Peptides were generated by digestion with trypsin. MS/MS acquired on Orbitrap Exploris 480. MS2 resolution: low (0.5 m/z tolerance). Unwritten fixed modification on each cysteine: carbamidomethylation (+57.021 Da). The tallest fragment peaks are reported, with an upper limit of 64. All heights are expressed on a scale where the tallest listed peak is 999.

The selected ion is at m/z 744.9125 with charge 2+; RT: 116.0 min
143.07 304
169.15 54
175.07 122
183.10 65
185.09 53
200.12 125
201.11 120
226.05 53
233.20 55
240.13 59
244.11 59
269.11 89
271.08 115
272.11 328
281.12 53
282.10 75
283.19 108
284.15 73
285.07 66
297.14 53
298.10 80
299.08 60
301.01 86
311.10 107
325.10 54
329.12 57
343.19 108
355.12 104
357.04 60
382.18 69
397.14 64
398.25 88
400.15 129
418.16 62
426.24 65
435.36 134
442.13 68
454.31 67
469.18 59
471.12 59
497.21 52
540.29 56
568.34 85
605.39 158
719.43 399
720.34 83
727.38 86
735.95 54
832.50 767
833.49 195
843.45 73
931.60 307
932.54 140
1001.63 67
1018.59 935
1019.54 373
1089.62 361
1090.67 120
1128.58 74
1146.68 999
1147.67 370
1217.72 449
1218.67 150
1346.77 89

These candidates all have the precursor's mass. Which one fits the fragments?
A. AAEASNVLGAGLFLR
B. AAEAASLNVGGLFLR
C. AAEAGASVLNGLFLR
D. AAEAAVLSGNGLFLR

Result: C, AAEAGASVLNGLFLR. Ion types: b and y; matched: 9 for A, 9 for B, 16 for C and 10 for D.

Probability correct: 99%
Identified fragments:
- 143.07: b2
- 175.07: y1
- 244.11: a3
- 271.08: y2-NH3
- 272.11: b3
- 325.10: b4-H2O
- 343.19: b4
- 382.18: b5-H2O
- 400.15: b5
- 418.16: y3-NH3
- 435.36: y3
- 471.12: b6
- 540.29: b7-H2O
- 605.39: y5
- 719.43: y6
- 720.34: y6 isotope
- 735.95: p-H2O(2+)
- 832.50: y7
- 833.49: y7 isotope
- 931.60: y8
- 932.54: y8 isotope
- 1001.63: y9-NH3
- 1018.59: y9
- 1019.54: y9 isotope
- 1089.62: y10
- 1090.67: y10 isotope
- 1128.58: y11-H2O
- 1146.68: y11
- 1147.67: y11 isotope
- 1217.72: y12
- 1218.67: y12 isotope
- 1346.77: y13